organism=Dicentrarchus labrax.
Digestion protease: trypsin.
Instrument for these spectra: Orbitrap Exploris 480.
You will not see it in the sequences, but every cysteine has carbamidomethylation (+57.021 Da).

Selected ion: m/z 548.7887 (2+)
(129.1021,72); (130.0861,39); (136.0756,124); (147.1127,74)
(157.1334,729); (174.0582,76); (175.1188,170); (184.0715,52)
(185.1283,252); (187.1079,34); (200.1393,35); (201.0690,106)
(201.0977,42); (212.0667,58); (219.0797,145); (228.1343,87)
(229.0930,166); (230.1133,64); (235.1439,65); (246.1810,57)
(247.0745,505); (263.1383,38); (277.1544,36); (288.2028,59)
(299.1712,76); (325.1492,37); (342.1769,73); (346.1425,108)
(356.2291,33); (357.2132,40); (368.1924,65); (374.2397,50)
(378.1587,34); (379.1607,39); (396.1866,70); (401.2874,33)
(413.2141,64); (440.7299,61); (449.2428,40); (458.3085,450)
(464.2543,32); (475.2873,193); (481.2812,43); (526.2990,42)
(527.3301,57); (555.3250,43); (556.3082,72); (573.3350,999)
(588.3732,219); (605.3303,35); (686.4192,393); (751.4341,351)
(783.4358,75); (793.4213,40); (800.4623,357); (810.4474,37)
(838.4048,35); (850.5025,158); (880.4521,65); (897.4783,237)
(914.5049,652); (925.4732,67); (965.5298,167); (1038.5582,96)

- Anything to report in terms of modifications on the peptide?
  Modifications to report: none.

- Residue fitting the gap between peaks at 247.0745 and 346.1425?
  The spacing comes out at 99.0680. That corresponds to valine (V), residue mass 99.0684.

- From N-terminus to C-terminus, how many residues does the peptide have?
  The peptide is 9 residues long.

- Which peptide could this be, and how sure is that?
  MDVYLTQVK
Confidence in the match: 0.99

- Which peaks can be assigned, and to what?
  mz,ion
247.0745,b2
751.4341,y6
588.3732,y5
475.2873,y4
965.5298,y8
850.5025,y7
219.0797,a2
136.0756,imm. Y
346.1425,b3
147.1127,y1
129.1021,y1-H2O
246.1810,y2
374.2397,y3
357.2132,y3-NH3
130.0861,y1-NH3
356.2291,y3-H2O

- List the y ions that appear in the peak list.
  y1, y2, y3, y4, y5, y6, y7 and y8.